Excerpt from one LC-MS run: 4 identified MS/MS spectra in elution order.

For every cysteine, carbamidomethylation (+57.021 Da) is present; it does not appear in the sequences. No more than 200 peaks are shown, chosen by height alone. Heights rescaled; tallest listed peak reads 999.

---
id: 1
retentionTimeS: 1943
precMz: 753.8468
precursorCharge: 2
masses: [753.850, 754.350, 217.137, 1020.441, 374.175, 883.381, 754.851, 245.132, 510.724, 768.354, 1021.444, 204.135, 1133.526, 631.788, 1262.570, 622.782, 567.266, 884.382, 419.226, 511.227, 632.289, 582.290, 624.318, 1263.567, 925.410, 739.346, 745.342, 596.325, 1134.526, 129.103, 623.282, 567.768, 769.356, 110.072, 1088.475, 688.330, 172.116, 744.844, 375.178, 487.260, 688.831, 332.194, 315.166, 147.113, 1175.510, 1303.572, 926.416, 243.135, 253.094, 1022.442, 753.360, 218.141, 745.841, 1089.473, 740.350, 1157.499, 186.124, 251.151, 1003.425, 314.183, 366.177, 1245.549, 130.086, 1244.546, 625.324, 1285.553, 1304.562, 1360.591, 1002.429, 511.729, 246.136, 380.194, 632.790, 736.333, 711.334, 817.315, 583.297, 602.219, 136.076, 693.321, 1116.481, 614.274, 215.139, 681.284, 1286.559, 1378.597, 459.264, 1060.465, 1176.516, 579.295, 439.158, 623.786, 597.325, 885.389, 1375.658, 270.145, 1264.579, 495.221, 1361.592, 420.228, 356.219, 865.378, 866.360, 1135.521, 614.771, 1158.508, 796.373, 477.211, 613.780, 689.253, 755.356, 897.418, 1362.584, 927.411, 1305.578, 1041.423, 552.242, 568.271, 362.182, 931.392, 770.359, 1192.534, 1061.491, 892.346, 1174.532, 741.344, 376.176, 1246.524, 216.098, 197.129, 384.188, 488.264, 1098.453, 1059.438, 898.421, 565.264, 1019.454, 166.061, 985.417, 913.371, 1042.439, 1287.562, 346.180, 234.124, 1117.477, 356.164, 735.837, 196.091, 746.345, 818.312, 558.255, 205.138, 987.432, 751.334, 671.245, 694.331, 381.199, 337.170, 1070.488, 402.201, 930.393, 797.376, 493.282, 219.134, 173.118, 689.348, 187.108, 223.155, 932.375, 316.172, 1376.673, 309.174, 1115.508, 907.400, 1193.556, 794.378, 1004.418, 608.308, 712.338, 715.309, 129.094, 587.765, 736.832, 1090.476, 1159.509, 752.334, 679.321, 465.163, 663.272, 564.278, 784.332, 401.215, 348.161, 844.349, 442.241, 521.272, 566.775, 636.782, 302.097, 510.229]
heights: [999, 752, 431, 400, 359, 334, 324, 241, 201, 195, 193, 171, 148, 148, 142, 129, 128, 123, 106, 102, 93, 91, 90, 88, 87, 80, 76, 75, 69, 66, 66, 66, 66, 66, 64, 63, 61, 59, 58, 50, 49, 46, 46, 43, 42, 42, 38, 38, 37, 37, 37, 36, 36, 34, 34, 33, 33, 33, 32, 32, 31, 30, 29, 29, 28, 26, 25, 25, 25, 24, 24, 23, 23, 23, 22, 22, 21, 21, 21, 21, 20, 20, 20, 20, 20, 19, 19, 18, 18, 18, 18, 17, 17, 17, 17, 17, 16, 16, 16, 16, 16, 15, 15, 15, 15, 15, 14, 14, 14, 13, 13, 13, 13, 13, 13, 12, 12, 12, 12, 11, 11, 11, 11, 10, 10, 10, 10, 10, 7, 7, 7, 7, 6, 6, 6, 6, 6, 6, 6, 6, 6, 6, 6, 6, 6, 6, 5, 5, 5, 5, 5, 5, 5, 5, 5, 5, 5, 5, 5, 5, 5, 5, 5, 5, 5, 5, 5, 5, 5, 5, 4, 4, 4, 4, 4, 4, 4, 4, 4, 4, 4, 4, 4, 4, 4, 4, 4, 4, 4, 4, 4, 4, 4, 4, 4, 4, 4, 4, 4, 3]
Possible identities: {"MIELHN[+0.9840]GEYSQGK": "99%"}
Taxon: Homo sapiens
Assigned peaks:
147.113	y1
204.135	y2
332.194	y3
419.226	y4
582.290	y5
711.334	y6
768.354	y7
883.381	y8
1020.441	y9
510.724	y9^2
1133.526	y10
567.266	y10^2
1262.570	y11
631.788	y11^2
1375.658	y12
688.330	y12^2
245.132	b2
374.175	b3
487.260	b4
624.318	b5
739.346	b6
796.373	b7
925.410	b8
1088.475	b9
1175.510	b10
1303.572	b11
1360.591	b12
129.103	y1-18
130.086	y1-17
186.124	y2-18
187.108	y2-17
314.183	y3-18
315.166	y3-17
401.215	y4-18
402.201	y4-17
564.278	y5-18
565.264	y5-17
693.321	y6-18
751.334	y7-17
865.378	y8-18
866.360	y8-17
1002.429	y9-18
1115.508	y10-18
558.255	y10-18^2
1244.546	y11-18
1245.549	y11-17
622.782	y11-18^2
679.321	y12-18^2
907.400	b8-18
1157.499	b10-18
1285.553	b11-18
217.137	a2
346.180	a3
459.264	a4
596.325	a5
897.418	a8
744.844	p-18^2
745.342	p-17^2
753.850	p^2
215.139	int(IE-28)
216.098	int(SQ)
223.155	int(LH-28)
243.135	int(IE)
251.151	int(LH)
253.094	int(HN[+0.9840])
302.097	int(N[+0.9840]GE)
356.219	int(IEL)
362.182	int(ELH-18)
366.177	int(LHN[+0.9840])
380.194	int(ELH)
439.158	int(HN[+0.9840]GE)
465.163	int(N[+0.9840]GEY)
495.221	int(ELHN[+0.9840])
110.072	imm H
136.076	imm Y
205.138	y2 iso1
218.141	a2 iso1
246.136	b2 iso1
316.172	y3-17 iso1
375.178	b3 iso1
381.199	int(ELH) iso1
420.228	y4 iso1
488.264	b4 iso1
511.227	y9^2 iso1
511.729	y9^2 iso2
567.768	y10^2 iso1
568.271	y10^2 iso2
583.297	y5 iso1
597.325	a5 iso1
623.282	y11-18^2 iso1
623.786	y11-18^2 iso2
625.324	b5 iso1
632.289	y11^2 iso1
632.790	y11^2 iso2
688.831	y12^2 iso1
712.338	y6 iso1
740.350	b6 iso1
745.841	p-17^2 iso1
746.345	p-17^2 iso2
752.334	y7-17 iso1
754.350	p^2 iso1
754.851	p^2 iso2
755.356	p^2 iso3
769.356	y7 iso1
770.359	y7 iso2
797.376	b7 iso1
884.382	y8 iso1
885.389	y8 iso2
898.421	a8 iso1
926.416	b8 iso1
927.411	b8 iso2
1021.444	y9 iso1
1022.442	y9 iso2
1089.473	b9 iso1
1090.476	b9 iso2
1134.526	y10 iso1
1135.521	y10 iso2
1158.508	b10-18 iso1
1159.509	b10-18 iso2
1176.516	b10 iso1
1263.567	y11 iso1
1264.579	y11 iso2
1286.559	b11-18 iso1
1287.562	b11-18 iso2
1361.592	b12 iso1
1362.584	b12 iso2
1376.673	y12 iso1

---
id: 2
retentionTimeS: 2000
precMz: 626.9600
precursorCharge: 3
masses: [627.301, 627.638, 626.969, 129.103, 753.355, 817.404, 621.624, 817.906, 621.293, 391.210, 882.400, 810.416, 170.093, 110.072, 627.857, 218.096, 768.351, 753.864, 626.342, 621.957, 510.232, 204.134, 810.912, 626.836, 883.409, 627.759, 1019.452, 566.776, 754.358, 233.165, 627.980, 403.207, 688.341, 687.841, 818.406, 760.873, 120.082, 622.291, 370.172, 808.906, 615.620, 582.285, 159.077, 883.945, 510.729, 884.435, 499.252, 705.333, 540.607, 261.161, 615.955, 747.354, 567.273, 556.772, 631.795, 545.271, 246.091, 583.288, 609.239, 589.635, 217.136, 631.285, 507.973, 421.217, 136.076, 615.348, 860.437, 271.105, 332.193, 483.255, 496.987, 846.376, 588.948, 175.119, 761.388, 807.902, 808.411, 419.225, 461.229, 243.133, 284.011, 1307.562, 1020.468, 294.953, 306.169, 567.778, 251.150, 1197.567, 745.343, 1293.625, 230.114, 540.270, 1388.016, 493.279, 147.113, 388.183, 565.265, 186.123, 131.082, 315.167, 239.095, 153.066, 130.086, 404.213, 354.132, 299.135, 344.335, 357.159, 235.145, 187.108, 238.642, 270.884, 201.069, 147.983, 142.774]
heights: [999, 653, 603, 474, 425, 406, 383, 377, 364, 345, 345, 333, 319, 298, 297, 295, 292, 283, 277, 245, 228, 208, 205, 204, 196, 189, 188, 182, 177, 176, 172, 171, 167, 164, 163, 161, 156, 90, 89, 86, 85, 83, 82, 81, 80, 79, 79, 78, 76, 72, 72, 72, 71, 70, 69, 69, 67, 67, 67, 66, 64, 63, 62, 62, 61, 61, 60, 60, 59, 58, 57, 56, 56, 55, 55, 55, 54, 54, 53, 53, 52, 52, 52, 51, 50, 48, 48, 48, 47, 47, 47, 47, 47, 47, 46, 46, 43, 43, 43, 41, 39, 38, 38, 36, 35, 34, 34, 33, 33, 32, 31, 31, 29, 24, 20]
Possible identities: {"NMKMIELHNGEYSQGK": "90%"}
Taxon: Homo sapiens
Assigned peaks:
147.113	y1
204.134	y2
332.193	y3
419.225	y4
582.285	y5
768.351	y7
882.400	y8
1019.452	y9
510.232	y9^2
566.776	y10^2
687.841	y12^2
753.355	y13^2
817.404	y14^2
545.271	y14^3
588.948	y15^3
246.091	b2
747.354	b6
860.437	b7
499.252	b8^2
129.103	y1-18
130.086	y1-17
186.123	y2-18
187.108	y2-17
315.167	y3-17
565.265	y5-17
357.159	b3-17
218.096	a2
621.293	p-17^3
626.969	p^3
243.133	int(IE)
251.150	int(LH)
493.279	int(IELH)
110.072	imm H
136.076	imm Y
510.729	y9^2 iso1
567.273	y10^2 iso1
567.778	y10^2 iso2
621.624	p-17^3 iso1
621.957	p-17^3 iso2
622.291	p-17^3 iso3
627.301	p^3 iso1
627.638	p^3 iso2
688.341	y12^2 iso1
817.906	y14^2 iso1
818.406	y14^2 iso2
883.409	y8 iso1

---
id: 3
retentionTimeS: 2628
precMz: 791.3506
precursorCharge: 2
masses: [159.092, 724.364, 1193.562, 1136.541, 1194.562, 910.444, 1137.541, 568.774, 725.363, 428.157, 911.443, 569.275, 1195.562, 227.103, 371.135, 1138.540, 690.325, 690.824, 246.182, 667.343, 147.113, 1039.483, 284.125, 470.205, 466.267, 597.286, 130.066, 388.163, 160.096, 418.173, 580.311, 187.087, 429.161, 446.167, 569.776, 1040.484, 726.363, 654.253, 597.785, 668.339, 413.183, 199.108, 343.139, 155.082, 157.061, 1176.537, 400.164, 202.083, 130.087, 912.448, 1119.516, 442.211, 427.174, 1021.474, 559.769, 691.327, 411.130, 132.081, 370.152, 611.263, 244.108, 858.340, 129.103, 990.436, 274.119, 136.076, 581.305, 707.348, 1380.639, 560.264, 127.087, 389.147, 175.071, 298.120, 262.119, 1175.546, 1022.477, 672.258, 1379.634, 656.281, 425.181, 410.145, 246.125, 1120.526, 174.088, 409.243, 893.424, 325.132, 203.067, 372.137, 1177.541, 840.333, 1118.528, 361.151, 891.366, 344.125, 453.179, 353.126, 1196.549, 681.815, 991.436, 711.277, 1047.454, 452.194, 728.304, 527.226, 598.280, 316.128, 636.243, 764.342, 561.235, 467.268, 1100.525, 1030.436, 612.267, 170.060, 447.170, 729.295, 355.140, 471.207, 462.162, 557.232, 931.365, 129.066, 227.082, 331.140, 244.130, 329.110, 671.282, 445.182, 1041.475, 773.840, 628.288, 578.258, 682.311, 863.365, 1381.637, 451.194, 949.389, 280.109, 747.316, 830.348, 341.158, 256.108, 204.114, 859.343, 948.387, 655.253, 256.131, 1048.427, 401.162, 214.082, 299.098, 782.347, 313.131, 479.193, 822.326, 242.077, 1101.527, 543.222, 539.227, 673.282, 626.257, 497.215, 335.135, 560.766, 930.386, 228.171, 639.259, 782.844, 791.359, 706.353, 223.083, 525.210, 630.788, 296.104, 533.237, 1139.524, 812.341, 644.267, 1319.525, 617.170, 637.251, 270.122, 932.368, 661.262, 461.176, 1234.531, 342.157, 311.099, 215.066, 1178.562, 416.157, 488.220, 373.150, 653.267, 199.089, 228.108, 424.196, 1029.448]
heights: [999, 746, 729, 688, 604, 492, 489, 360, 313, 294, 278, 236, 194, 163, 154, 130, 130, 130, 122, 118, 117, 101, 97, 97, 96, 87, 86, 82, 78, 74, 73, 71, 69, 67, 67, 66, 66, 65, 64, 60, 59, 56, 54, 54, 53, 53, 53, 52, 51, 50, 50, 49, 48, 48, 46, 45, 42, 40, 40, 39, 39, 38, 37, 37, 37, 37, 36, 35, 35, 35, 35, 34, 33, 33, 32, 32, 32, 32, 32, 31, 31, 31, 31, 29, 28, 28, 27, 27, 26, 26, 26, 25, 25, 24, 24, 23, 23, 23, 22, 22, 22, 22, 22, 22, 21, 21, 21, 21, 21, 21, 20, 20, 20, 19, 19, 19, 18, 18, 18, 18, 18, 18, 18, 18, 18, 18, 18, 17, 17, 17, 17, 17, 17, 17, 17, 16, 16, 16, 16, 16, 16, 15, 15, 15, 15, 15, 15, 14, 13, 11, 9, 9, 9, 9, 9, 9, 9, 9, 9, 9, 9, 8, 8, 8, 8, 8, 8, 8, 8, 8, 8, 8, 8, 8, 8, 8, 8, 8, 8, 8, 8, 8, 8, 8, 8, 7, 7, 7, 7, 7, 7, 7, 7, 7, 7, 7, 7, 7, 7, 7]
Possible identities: {"N[+0.9840]SWGPEWGSNGYVK": "99%"}
Taxon: Homo sapiens
Assigned peaks:
147.113	y1
246.182	y2
409.243	y3
466.267	y4
580.311	y5
667.343	y6
724.364	y7
910.444	y8
1039.483	y9
1136.541	y10
568.774	y10^2
1193.562	y11
597.286	y11^2
1379.634	y12
690.325	y12^2
203.067	b2
389.147	b3
446.167	b4
543.222	b5
672.258	b6
858.340	b7
129.103	y1-18
130.087	y1-17
228.171	y2-18
706.353	y7-18
893.424	y8-17
1021.474	y9-18
1118.528	y10-18
1119.516	y10-17
559.769	y10-18^2
1175.546	y11-18
1176.537	y11-17
681.815	y12-17^2
371.135	b3-18
428.157	b4-18
525.210	b5-18
654.253	b6-18
840.333	b7-18
175.071	a2
361.151	a3
418.173	a4
644.267	a6
830.348	a7
782.347	p-18^2
791.359	p^2
127.087	int(GP-28)
155.082	int(GP)
174.088	int(SN-28)
199.108	int(PE-28)
202.083	int(SN)
227.103	int(PE)
244.108	int(WG)
246.125	int(SW-28)
256.108	int(SW-18)
274.119	int(SW)
284.125	int(GPE)
298.120	int(EW-18)
313.131	int(SWG-18)
316.128	int(EW)
331.140	int(SWG)
335.135	int(NGY)
355.140	int(EWG-18)
373.150	int(EWG)
413.183	int(PEW)
445.182	int(WGSN)
470.205	int(WGPE)
671.282	int(PEWGSN)
136.076	imm Y
159.092	imm W
160.096	imm W iso1
228.108	int(PE) iso1
372.137	b3-18 iso1
429.161	b4-18 iso1
447.170	b4 iso1
467.268	y4 iso1
471.207	int(WGPE) iso1
569.275	y10^2 iso1
569.776	y10^2 iso2
597.785	y11^2 iso1
655.253	b6-18 iso1
682.311	y12-17^2 iso1
690.824	y12^2 iso1
691.327	y12^2 iso2
725.363	y7 iso1
726.363	y7 iso2
782.844	p-18^2 iso1
859.343	b7 iso1
911.443	y8 iso1
912.448	y8 iso2
1022.477	y9-18 iso1
1040.484	y9 iso1
1120.526	y10-17 iso1
1137.541	y10 iso1
1138.540	y10 iso2
1177.541	y11-17 iso1
1194.562	y11 iso1
1195.562	y11 iso2
1380.639	y12 iso1
1381.637	y12 iso2

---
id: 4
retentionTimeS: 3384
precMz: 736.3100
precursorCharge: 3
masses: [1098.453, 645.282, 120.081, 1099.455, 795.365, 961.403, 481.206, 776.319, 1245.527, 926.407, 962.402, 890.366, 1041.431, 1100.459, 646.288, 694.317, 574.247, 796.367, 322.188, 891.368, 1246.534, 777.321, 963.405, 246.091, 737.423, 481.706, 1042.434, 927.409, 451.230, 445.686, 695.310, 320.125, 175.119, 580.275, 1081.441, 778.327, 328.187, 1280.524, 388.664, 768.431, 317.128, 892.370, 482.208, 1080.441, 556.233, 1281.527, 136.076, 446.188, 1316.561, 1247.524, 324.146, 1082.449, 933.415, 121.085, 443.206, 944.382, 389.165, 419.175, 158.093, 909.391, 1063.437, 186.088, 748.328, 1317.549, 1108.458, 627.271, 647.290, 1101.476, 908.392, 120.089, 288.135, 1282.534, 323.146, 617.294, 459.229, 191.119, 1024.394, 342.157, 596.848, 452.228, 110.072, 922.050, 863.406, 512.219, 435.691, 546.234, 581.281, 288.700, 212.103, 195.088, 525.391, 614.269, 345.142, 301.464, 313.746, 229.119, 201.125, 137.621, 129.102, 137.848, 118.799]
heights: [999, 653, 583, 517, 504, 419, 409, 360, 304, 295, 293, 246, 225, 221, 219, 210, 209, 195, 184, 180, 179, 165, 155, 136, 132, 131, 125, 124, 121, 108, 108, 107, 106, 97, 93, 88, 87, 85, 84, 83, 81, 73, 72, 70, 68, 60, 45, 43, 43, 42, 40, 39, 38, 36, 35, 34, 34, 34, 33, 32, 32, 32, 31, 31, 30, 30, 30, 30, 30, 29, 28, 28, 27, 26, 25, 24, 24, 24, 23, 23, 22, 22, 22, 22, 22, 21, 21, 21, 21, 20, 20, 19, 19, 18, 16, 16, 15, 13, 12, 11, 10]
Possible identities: {"HGFTMAMNAFGDMTNEEFR picked at isotope +1": "90%"}
Taxon: Homo sapiens
Assigned peaks:
175.119	y1
322.188	y2
451.230	y3
580.275	y4
694.317	y5
795.365	y6
926.407	y7
1041.431	y8
1098.453	y9
1245.527	y10
1316.561	y11
195.088	b2
342.157	b3
443.206	b4
574.247	b5
645.282	b6
323.146	b6^2
776.319	b7
388.664	b7^2
890.366	b8
445.686	b8^2
961.403	b9
481.206	b9^2
1280.524	b12
158.093	y1-17
908.392	y7-18
512.219	y8-18^2
1080.441	y9-18
324.146	b3-18
556.233	b5-18
627.271	b6-18
944.382	b9-17
748.328	a7
933.415	a9
186.088	int(NA)
246.091	int(MN)
317.128	int(AMN)
320.125	int(FGD)
345.142	int(TNE)
110.072	imm H
120.081	imm F
121.085	imm F iso1
389.165	b7^2 iso1
446.188	b8^2 iso1
481.706	b9^2 iso1
482.208	b9^2 iso2
581.281	y4 iso1
646.288	b6 iso1
647.290	b6 iso2
777.321	b7 iso1
778.327	b7 iso2
796.367	y6 iso1
891.368	b8 iso1
892.370	b8 iso2
909.391	y7-18 iso1
927.409	y7 iso1
962.402	b9 iso1
963.405	b9 iso2
1042.434	y8 iso1
1081.441	y9-18 iso1
1082.449	y9-18 iso2
1099.455	y9 iso1
1100.459	y9 iso2
1246.534	y10 iso1
1281.527	b12 iso1
1282.534	b12 iso2

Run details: The biological source of the sample is Homo sapiens. Proteolysis: trypsin. The data were collected using HCD fragmentation.